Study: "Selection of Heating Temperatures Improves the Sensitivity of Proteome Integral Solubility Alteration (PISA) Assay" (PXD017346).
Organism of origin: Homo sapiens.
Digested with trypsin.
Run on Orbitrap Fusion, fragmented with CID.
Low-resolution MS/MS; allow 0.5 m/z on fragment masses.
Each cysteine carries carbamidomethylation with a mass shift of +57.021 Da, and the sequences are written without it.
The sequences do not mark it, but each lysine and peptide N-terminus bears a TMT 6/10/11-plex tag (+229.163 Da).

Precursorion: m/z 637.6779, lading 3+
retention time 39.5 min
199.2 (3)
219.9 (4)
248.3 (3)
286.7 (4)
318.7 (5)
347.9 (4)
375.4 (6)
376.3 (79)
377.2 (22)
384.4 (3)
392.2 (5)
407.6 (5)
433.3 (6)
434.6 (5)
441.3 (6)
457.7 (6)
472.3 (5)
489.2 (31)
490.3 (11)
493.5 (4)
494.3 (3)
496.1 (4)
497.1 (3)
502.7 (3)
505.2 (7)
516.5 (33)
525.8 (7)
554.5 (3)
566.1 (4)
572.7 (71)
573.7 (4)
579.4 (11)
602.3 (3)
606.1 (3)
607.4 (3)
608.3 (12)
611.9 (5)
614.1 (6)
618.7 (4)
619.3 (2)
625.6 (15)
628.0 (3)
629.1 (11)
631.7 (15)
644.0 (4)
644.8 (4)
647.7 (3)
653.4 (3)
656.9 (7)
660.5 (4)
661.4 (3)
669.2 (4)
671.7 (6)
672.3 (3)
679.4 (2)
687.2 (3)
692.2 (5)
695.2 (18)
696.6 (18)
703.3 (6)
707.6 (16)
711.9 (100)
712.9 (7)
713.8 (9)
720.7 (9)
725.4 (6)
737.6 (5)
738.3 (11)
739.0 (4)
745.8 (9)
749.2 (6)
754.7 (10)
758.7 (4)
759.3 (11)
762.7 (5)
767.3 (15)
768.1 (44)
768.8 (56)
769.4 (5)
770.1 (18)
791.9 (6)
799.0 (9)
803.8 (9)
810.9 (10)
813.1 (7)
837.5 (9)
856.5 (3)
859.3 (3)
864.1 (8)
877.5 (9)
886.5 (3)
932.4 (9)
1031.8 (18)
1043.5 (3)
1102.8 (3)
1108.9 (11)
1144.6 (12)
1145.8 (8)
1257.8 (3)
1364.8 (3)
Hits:
* IEEDSEVLMM(ox)IK (fairly confident)
* IEEDSEVLM(ox)MIK (doubtful)
Chemical formula: C77[13C]8H145N15[15N]2O27S2 | Theoretical neutral mass: 1910.0146 Da | Protein: Protein CutA (CUTA, O60888) | Protein's organism: Homo sapiens | Neutral mass: 1910.012 Da
Ion assignments, taking the likeliest candidate: 376.3: y1 | 489.2: y2 | 767.3: y4 | 720.7: y10 2+ | 932.4: b6 | 516.5: b7 2+ | 1144.6: b8 | 572.7: b8 2+ | 711.9: b10 2+ | 768.8: b11 2+ | 759.3: b11-H2O 2+ | 631.7: parent-H2O 3+ | 377.2: y1 isotope | 1145.8: b8 isotope